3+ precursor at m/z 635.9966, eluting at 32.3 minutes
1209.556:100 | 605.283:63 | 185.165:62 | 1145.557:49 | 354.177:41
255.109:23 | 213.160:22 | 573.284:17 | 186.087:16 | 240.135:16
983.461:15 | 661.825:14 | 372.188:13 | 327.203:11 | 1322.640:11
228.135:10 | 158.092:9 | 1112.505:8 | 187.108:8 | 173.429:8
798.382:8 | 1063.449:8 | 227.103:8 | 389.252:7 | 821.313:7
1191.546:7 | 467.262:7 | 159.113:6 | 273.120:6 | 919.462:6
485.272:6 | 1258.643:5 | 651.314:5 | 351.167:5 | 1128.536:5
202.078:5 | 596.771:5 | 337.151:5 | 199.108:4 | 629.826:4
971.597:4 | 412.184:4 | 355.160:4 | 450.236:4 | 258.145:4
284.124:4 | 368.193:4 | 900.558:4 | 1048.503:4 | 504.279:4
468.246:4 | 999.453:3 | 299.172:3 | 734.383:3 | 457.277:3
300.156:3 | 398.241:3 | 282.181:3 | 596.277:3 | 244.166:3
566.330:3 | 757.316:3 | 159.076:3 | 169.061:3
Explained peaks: 158.092 [internal NA-CO], 159.076 [internal AS], 159.113 [internal SV-CO], 185.165 [a2], 186.087 [internal NA], 187.108 [internal SV], 199.108 [internal PE-CO], 213.160 [b2], 227.103 [internal PE], 228.135 [internal LN], 240.135 [internal ASV-H2O], 255.109 [internal NAS-H2O], 258.145 [internal ASV], 273.120 [internal NAS], 284.124 [internal PEG], 299.172 [internal LNA], 327.203 [b3], 372.188 [internal NASV], 389.252 [y3], 398.241 [b4], 412.184 [internal PEGQ], 457.277 [a5], 467.262 [b5-H2O], 468.246 [b5-NH3], 485.272 [b5], 504.279 [y4], 566.330 [b6-H2O], 573.284 [y10-CH4SO²⁺], 596.277 [y10-H2O²⁺], 596.771 [y10-NH3²⁺], 605.283 [y10²⁺], 629.826 [y11-CH4SO²⁺], 651.314 [y5], 661.825 [y11²⁺], 734.383 [y6-CH4SO], 798.382 [y6], 919.462 [y8-CH4SO], 983.461 [y8], 1048.503 [y9-CH4SO], 1112.505 [y9], 1145.557 [y10-CH4SO], 1191.546 [y10-H2O], 1209.556 [y10], 1258.643 [y11-CH4SO], 1322.640 [y11]
Ranking:
#1 VLNASVIPEGQFM(+15.99)DNKK	confident
Elemental formula: C83H136N22O27S; Calculated monoisotopic mass: 1904.9666 Da; Precursor error: +0.7 ppm; Cleavages seen: 12 of 16; Observed mass: 1904.968 Da; Residues the ladder does not order: V1-L2, G10-Q11, N15-K17

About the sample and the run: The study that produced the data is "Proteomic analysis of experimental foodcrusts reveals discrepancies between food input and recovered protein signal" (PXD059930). Enzymatic digestion was performed using trypsin. Fragment spectra were generated by HCD and measured on Orbitrap Fusion.